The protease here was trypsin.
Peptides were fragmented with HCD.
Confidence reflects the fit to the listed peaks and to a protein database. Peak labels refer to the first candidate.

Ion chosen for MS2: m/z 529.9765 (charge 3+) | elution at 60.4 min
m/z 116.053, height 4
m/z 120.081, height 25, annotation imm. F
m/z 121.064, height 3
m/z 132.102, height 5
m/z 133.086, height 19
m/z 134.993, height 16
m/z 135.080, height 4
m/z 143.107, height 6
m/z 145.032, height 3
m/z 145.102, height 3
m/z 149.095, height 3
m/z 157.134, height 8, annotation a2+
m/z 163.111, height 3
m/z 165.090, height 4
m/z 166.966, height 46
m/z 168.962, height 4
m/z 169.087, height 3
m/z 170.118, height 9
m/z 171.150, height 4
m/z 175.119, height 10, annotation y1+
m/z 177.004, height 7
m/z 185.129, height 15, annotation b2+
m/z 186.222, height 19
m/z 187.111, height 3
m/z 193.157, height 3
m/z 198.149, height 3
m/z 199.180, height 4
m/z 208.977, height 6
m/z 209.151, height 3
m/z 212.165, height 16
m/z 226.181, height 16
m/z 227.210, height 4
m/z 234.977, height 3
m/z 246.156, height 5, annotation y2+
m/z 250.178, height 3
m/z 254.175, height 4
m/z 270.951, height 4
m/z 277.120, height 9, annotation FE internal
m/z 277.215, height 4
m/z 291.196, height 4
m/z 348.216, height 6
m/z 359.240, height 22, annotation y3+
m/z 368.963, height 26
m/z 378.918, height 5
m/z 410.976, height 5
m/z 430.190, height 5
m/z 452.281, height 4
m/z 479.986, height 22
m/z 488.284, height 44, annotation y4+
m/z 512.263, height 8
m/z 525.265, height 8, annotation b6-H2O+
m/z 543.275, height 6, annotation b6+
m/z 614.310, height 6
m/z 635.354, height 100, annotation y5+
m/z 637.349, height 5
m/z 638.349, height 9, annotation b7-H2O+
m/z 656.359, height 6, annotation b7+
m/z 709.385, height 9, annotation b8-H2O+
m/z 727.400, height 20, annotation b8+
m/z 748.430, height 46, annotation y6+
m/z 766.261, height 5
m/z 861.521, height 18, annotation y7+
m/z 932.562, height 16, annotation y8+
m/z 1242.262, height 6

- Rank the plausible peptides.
  IAAGETIALLFELAR (confidence 0.99)

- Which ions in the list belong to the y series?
  y1, y2, y3, y4, y5, y6, y7 and y8.

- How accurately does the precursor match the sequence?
  The error is +2.8 ppm, given a calculated m/z of 529.9750.

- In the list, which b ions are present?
  b2, b6, b7 and b8.

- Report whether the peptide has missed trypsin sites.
  No, none.